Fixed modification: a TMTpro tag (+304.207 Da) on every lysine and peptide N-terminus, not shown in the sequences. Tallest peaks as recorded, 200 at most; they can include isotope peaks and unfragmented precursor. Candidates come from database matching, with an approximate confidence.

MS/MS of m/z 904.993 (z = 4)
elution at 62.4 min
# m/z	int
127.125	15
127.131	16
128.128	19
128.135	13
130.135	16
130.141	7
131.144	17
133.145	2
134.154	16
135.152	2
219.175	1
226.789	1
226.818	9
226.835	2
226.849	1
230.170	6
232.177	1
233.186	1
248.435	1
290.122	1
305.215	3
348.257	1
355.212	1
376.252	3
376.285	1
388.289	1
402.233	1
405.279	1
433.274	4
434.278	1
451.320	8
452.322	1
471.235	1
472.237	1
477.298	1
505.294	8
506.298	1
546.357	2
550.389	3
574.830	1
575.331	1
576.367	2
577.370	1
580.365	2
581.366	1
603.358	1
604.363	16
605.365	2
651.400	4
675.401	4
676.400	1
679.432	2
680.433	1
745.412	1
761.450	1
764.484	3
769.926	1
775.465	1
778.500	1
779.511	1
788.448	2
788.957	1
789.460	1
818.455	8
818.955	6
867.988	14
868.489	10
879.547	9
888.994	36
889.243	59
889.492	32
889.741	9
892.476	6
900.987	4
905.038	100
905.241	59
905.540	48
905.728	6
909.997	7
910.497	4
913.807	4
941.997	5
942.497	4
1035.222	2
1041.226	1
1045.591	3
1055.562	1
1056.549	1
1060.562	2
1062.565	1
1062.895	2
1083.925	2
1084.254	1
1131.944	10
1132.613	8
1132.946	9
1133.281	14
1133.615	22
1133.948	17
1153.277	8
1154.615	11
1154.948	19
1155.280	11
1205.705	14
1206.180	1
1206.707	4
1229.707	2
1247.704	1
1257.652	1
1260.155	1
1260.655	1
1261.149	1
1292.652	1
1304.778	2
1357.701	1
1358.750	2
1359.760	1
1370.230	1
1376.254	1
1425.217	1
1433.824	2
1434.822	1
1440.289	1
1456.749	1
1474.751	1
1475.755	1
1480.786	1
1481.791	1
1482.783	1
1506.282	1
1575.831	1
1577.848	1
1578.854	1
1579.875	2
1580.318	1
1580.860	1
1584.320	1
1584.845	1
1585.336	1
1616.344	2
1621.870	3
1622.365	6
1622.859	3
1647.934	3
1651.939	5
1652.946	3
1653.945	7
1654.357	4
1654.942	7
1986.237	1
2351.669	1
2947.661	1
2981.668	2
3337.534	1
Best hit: QLEQEQM[Oxidation]KQDVPSFRPGDTVEVK
Confidence: 99%
Formula: C139[13C]21H261N35[15N]6O50S
Matched intensity: 39%
Bonds covered: 13 of 22
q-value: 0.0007
Neutral mass: 3615.943 Da
Residues the ladder does not order: Q4-Q6, M7-D10, S13-R15, P16-D18
What each peak is: 127.125: reporter ion; 127.131: reporter ion; 128.128: reporter ion; 128.135: reporter ion; 130.135: reporter ion; 130.141: reporter ion; 131.144: reporter ion; 133.145: reporter ion; 134.154: reporter ion; 135.152: reporter ion; 305.215: tag ion; 405.279: a1; 433.274: b1; 434.278: b1 isotope; 451.320: y1; 452.322: y1 isotope; 546.357: b2; 550.389: y2; 574.830: y8^2+; 575.331: y8^2+ isotope; 675.401: b3; 676.400: int. KQD; 679.432: y3; 680.433: y3 isotope; 769.926: y11^2+; 775.465: int. KQDV; 778.500: y4; 818.455: y12^2+; 818.955: y12^2+ isotope; 867.988: y13^2+; 868.489: y13^2+ isotope; 879.547: y5; 888.994: precursor-64^4+; 889.243: precursor-64^4+ isotope; 889.492: precursor-64^4+ 2nd isotope; 889.741: precursor-64^4+ 3rd isotope; 941.997: b10^2+; 942.497: b10^2+ isotope; 1060.562: b6; 1584.320: y22-17^2+

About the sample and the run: Peptides were generated by digestion with trypsin. Instrument for these spectra: Orbitrap Fusion Lumos.